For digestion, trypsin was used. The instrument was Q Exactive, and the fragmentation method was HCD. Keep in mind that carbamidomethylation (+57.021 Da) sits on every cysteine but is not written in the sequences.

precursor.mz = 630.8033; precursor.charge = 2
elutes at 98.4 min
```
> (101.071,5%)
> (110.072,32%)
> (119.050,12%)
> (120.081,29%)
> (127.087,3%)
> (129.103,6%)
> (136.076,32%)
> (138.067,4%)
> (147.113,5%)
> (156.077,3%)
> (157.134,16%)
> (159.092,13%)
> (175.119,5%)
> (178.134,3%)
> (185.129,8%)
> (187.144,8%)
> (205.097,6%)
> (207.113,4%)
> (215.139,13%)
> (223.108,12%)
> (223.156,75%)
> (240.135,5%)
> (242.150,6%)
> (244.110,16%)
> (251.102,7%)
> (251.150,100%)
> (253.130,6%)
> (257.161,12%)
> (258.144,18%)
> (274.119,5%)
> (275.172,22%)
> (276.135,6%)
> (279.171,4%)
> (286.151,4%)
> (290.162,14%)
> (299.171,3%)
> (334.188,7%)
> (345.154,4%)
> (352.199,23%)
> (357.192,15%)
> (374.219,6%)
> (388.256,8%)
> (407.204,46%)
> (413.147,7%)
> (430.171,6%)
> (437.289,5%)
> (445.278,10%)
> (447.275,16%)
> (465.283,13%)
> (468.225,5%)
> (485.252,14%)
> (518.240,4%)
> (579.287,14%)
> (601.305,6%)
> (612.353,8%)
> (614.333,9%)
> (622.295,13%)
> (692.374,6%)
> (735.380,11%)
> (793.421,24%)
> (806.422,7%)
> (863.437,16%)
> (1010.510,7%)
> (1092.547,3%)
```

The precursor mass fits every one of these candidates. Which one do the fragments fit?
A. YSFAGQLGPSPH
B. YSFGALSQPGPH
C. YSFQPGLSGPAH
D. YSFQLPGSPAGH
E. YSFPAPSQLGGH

B (YSFGALSQPGPH). Count of matched b and y ions: 6 for A, 9 for B, 6 for C, 7 for D and 4 for E.

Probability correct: 99%
Ions assigned: 101.071 Imm-Q, 110.072 Imm-H, 120.081 Imm-F, 136.076 Imm-Y, 138.067 y1-H2O, 156.077 y1, 223.108 a2, 242.150 internal GAL, 251.102 b2, 253.130 y2, 276.135 internal FGA, 407.204 y4, 518.240 y5-NH3, 622.295 y6, 735.380 y7, 806.422 y8, 863.437 y9, 1010.510 y10